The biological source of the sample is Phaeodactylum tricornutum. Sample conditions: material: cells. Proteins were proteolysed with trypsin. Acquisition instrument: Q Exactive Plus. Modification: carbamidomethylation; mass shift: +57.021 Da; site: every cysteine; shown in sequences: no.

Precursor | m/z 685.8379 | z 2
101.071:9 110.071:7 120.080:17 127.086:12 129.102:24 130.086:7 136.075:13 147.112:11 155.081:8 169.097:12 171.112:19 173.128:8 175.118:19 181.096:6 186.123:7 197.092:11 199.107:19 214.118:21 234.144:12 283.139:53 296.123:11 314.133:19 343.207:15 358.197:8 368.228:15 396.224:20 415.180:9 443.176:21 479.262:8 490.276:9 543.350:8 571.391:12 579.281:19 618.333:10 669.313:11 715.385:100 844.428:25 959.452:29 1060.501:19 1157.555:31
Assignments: 175.118 (y1+ +R), 343.207 (y3+ +PA), 490.276 (y4+ +F), 618.333 (y6+ +GA), 715.385 (y7+ +P), 358.197 (y7++), 844.428 (y8+ +E), 959.452 (y9+ +D), 1060.501 (y10+ +T), 1157.555 (y11+ +P), 579.281 (y11++), 214.118 (b2+ +VN), 197.092 (b2-NH3+), 186.123 (a2+), 127.086 (int. PG-CO), 155.081 (int. PG), 169.097 (int. PA), 171.112 (int. PT-CO), 181.096 (int. PT-H2O), 199.107 (int. PT), 296.123 (int. PTD-H2O), 314.133 (int. PTD), 443.176 (int. PTDE), 120.080 (F immonium)
Sequence: VNPTDEPGAFPAR 0.99
PTMs: none
Elemental formula: C60H91N17O20
Calculated mass: 1369.6626 Da
Error: -1.0 ppm
Matched intensity: 67%
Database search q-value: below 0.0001
Measured neutral mass: 1369.661 Da